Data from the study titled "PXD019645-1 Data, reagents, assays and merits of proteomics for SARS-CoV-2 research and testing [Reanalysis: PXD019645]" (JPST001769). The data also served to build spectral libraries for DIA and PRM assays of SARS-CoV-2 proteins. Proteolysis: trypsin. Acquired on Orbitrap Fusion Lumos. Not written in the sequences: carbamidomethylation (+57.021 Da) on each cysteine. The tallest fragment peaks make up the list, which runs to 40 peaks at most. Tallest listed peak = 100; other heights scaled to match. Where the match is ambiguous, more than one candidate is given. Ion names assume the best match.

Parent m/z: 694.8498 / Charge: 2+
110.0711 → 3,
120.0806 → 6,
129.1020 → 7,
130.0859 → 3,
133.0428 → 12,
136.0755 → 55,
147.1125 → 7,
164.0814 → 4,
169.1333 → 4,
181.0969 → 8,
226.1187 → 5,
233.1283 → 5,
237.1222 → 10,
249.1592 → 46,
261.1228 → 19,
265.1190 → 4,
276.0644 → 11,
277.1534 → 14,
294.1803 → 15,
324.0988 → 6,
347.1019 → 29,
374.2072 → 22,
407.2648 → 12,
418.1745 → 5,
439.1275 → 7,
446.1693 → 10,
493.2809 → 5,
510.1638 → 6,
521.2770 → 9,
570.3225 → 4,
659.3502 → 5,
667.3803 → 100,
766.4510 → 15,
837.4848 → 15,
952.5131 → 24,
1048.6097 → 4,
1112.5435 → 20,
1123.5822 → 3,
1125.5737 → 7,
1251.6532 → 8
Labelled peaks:
  120.0806 immonium F
  129.1020 y1-H2O
  130.0859 y1-NH3
  133.0428 immonium C(cam)
  136.0755 immonium Y
  147.1125 y1
  233.1283 internal-PY-CO
  249.1592 a2
  261.1228 internal-PY
  276.0644 internal-CD
  277.1534 b2
  294.1803 y2
  324.0988 internal-YC
  347.1019 internal-CDA
  374.2072 internal-PYL
  407.2648 y3
  439.1275 internal-YCD
  446.1693 internal-CDAV
  510.1638 internal-YCDA
  521.2770 internal-PYLF
  570.3225 y4
  667.3803 y5
  766.4510 y6
  837.4848 y7
  952.5131 y8
  1112.5435 y9
Interpretation: IYCDAVPYLFK (confidence 99%)
Chemical formula: C67H97N13O17S
Monoisotopic mass: 1387.6846 Da
Precursor error: +0.3 ppm
Cleavages seen: 9 of 10